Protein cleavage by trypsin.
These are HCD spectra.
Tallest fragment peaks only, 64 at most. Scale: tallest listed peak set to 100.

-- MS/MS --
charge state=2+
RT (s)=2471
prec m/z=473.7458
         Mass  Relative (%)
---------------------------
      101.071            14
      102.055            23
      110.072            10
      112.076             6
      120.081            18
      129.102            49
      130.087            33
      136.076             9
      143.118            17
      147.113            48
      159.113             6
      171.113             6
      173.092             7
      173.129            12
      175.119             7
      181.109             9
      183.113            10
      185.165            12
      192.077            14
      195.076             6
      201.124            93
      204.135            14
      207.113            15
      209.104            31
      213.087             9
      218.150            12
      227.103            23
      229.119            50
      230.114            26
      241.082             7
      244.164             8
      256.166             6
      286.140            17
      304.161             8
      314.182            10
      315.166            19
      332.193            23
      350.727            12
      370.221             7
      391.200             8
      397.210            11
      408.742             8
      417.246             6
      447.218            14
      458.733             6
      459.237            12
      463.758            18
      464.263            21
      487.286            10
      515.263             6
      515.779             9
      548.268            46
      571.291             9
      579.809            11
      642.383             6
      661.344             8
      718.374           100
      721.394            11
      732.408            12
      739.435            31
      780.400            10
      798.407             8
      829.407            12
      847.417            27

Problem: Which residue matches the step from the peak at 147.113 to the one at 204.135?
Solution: The two peaks differ by 57.022; this matches glycine (G), residue mass 57.021.

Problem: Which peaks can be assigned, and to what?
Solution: y1 +K 147.113, y2 +G 204.135, y3 +Q 332.193, y4 +N[Deamidated] 447.218, y5 +T 548.268, y7 +GI 718.374, y8 +E 847.417, b2 +VE 229.119, b3 +G 286.140, y1-H2O 129.102, y1-NH3 130.087, y3-H2O 314.182, y3-NH3 315.166, y8-H2O 829.407, a2 201.124, int(GI-CO) 143.118, int(GI) 171.113, imm(Q) 101.071, imm(E) 102.055

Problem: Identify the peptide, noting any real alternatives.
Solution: VEGITN[Deamidated]QGK (99%)

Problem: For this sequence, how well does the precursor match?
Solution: Theory gives m/z 473.7456; the error is then +0.3 ppm.

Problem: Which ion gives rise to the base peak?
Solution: The peak at m/z 718.374 is y7: the last 7 residues (GITNQGK), charge 1+.

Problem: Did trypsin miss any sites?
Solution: The peptide contains none.

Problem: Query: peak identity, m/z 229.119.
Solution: The identity of the m/z 229.119 peak is b2: the first 2 residues (VE), charge 1+.